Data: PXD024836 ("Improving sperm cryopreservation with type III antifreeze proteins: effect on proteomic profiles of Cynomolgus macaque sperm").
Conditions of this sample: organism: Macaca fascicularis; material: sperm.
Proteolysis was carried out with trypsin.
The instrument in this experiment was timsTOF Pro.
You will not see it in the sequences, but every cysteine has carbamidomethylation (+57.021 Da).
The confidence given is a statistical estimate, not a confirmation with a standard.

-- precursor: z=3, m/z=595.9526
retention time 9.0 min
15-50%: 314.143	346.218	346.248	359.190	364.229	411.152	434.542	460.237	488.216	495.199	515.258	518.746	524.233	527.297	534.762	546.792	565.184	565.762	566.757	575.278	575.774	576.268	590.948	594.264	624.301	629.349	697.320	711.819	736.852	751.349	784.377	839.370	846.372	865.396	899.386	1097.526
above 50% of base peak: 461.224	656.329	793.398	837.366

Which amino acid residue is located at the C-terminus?
K, that is, lysine.

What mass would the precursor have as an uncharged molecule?
The calculation (m/z − 1.00728) × 3 returns 1784.836 Da.

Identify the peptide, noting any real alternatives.
HLLYEHQNNLTEM[+15.9949]K
Certainty: 0.99

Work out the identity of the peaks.
346.218 is b3-H2O; 359.190 is y3-CH4SO; 364.229 is b3; 460.237 is y4-CH4SO; 461.224 is b7(2+); 524.233 is y4; 527.297 is b4; 565.762 is y9(2+); 566.757 is b9-NH3(2+); 575.278 is b9(2+); 656.329 is b5; 711.819 is y11(2+); 751.349 is y6; 793.398 is b6; 865.396 is y7

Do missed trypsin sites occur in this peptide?
No missed sites.